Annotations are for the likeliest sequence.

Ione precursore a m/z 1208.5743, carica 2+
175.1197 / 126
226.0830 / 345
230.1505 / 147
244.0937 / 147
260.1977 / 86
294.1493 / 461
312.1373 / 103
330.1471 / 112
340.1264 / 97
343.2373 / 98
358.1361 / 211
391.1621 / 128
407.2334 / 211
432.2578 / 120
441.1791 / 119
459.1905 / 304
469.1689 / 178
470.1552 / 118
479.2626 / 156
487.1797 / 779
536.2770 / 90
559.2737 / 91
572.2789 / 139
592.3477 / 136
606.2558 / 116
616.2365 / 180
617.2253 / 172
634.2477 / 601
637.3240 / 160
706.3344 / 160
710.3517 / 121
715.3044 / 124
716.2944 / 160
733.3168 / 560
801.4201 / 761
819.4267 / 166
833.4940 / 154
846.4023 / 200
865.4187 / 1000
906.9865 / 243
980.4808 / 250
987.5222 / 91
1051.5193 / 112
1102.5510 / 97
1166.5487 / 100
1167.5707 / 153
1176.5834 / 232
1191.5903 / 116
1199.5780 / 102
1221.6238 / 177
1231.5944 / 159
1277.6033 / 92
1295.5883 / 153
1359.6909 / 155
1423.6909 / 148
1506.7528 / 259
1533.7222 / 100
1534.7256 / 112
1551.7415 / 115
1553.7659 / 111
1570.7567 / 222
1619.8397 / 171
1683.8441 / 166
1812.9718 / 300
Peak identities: 294.1493 = y2 +M[Oxidation]K; 407.2334 = y3 +I; 536.2770 = y4 +E; 637.3240 = y5 +T; 865.4187 = y7 +PM; 1051.5193 = y9 +SV; 1166.5487 = y10 +D; 1295.5883 = y11 +E; 1423.6909 = y12 +K; 1570.7567 = y13 +F; 1683.8441 = y14 +I; 244.0937 = b2 +[Acetyl]-NS; 358.1361 = b3 +N; 487.1797 = b4 +E; 634.2477 = b5 +F; 733.3168 = b6 +V; 846.4023 = b7 +I; 1551.7415 = b13; 230.1505 = y2-CH4SO; 343.2373 = y3-CH4SO; 801.4201 = y7-CH4SO; 987.5222 = y9-CH4SO; 1102.5510 = y10-CH4SO; 1231.5944 = y11-CH4SO; 1359.6909 = y12-CH4SO; 1506.7528 = y13-CH4SO; 1619.8397 = y14-CH4SO; 226.0830 = b2-H2O; 340.1264 = b3-H2O; 469.1689 = b4-H2O; 470.1552 = b4-NH3; 616.2365 = b5-H2O; 617.2253 = b5-NH3; 715.3044 = b6-H2O; 716.2944 = b6-NH3; 1533.7222 = b13-H2O; 606.2558 = a5; 1176.5834 = p-CH4SO^2; 1199.5780 = p-H2O^2; 312.1373 = internal PMT-H2O; 330.1471 = internal PMT; 391.1621 = internal NEF; 459.1905 = internal PMTE; 572.2789 = internal PMTEI; 1534.7256 = b13-H2O+i
Candidate sequences:
1. [Acetyl]-NSNEFVIFKEDSVPMTEIM[Oxidation]K - 0.75
2. something else - 0.25
Observed mass: 2415.134 Da

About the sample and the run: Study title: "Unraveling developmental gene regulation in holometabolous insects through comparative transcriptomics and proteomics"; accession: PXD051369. Material from Bombyx mori was analysed. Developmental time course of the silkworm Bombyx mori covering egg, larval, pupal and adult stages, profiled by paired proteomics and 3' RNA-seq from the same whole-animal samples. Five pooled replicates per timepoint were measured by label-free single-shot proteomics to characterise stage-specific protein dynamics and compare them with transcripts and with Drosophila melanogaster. Conditions of this sample: material: whole animal; time: pupa, day 3 post-pupation; stage: pupa. The enzyme used for digestion was trypsin. Measured on Orbitrap Exploris 480 (HCD).